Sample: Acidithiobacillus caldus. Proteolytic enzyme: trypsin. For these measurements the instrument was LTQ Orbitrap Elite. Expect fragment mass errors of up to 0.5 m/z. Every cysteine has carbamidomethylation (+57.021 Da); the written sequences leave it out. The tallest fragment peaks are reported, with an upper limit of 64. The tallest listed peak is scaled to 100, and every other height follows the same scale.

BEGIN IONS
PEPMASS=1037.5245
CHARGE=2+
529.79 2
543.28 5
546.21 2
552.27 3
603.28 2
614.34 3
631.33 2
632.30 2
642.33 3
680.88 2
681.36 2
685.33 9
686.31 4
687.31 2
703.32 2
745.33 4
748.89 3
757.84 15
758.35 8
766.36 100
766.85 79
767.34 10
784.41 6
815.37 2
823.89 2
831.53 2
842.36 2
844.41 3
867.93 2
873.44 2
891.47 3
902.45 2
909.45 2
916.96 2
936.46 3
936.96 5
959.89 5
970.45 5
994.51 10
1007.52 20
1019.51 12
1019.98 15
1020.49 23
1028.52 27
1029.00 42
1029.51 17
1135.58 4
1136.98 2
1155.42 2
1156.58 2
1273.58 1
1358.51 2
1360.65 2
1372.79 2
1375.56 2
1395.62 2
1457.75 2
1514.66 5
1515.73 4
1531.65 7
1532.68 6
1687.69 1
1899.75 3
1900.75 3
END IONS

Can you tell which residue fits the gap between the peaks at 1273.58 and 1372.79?
A gap of 99.21 fits valine (V), residue mass 99.07.

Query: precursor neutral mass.
2073.034 Da, obtained as 2 × (m/z − 1.00728).

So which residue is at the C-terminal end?
R = arginine.

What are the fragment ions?
543.28: b5 | 614.34: y4-17 | 631.33: y4 | 680.88: y11^2 | 685.33: y5-17 | 766.36: y13^2 | 784.41: y6-17 | 823.89: y14^2 | 902.45: b9 | 916.96: y16^2 | 970.45: y7-17 | 1029.00: precursor-18^2 | 1273.58: b12 | 1360.65: y11 | 1372.79: b13 | 1514.66: y13-17 | 1515.73: y13-17 isotope | 1531.65: y13 | 1532.68: y13 isotope | 1899.75: b17 | 1900.75: b17 isotope

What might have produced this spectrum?
KIVSDGNGMNAWVAWRNR
Match confidence: 99%

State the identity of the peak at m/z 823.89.
Ion: y14^2. m/z: 823.89. Corresponds to the last 14 residues (DGNGMNAWVAWRNR), charge 2+.

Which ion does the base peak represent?
Ion: y13^2. m/z: 766.36. Corresponds to the last 13 residues (GNGMNAWVAWRNR), charge 2+.